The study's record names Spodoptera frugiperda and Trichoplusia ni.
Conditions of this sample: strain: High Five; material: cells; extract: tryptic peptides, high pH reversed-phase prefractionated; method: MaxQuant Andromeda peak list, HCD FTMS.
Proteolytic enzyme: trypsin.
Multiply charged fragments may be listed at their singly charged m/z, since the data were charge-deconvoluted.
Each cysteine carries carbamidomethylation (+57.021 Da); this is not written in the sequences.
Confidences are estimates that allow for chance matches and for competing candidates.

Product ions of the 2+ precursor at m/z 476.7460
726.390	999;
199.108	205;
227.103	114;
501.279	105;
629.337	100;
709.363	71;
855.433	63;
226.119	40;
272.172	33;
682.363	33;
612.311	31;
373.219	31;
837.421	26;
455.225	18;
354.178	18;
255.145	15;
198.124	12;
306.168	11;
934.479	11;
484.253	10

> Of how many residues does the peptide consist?
Peptide length = 8 residues.

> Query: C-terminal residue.
Arginine (R)

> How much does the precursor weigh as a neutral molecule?
Neutral mass: 951.477 Da; formula: (m/z − 1.00728) × 2.

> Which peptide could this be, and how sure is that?
- PEPQQTPR - 99%

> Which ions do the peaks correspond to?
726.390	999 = y_6;
199.108	205 = a_2;
227.103	114 = b_2;
501.279	105 = y_4;
629.337	100 = y_5;
709.363	71 = y_6-NH3;
855.433	63 = y_7;
226.119	40 = PQ internal;
272.172	33 = y_2;
682.363	33 = unknown;
612.311	31 = y_5-NH3;
373.219	31 = y_3;
837.421	26 = y_7-H2O;
455.225	18 = PQQT internal;
354.178	18 = PQQ internal;
255.145	15 = y_2-NH3;
198.124	12 = PQ-CO internal;
306.168	11 = y_5-H2O(2+);
934.479	11 = unknown;
484.253	10 = y_4-NH3